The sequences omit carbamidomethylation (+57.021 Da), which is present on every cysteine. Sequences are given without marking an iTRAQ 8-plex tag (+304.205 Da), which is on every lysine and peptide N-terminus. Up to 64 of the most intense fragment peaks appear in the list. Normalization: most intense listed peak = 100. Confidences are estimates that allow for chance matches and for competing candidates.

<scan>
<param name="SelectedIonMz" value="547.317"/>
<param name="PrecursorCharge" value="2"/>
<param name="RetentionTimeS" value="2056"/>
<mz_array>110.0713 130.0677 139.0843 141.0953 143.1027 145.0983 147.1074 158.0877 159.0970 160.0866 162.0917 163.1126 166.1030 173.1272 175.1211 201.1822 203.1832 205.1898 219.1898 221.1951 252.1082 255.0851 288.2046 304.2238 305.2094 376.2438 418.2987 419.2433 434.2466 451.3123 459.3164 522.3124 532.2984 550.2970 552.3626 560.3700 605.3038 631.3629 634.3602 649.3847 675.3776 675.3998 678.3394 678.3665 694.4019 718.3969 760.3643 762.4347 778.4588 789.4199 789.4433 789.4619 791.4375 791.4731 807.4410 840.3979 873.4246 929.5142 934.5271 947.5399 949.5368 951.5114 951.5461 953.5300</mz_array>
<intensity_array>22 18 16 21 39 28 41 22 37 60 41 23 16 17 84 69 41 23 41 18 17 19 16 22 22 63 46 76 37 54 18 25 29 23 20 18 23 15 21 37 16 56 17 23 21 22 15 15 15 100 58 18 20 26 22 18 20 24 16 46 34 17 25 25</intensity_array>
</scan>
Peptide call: AIADMLR
Est. probability: 99%
Mods: only the fixed ones
Share of listed intensity explained: 18%
Bonds covered: 6 of 6
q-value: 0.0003
Protein: Talin-1 (Tln1, P26039)
Taxon: Mus musculus
Neutral mass: 1092.619 Da
Residues whose order the peaks leave open: none
What each peak is: 175.1211 (y(1)), 288.2046 (y(2)), 376.2438 (b(1)), 419.2433 (y(3)), 560.3700 (b(3)), 605.3038 (y(5)), 675.3998 (b(4)), 718.3969 (y(6))

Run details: This one is from Mus musculus. Recorded for this sample: material: cultured fibroblast cells; time: 24 h treatment; medium: DMEM with 10% fetal bovine serum; mixed in run: normal NIH-3T3 and Ras-transformed NIH-3T3 cells treated with vehicle (DMSO), geldanamycin, PU-H71 or pochoxime A. Digestion of the proteins employed trypsin. Data acquired on TripleTOF 5600.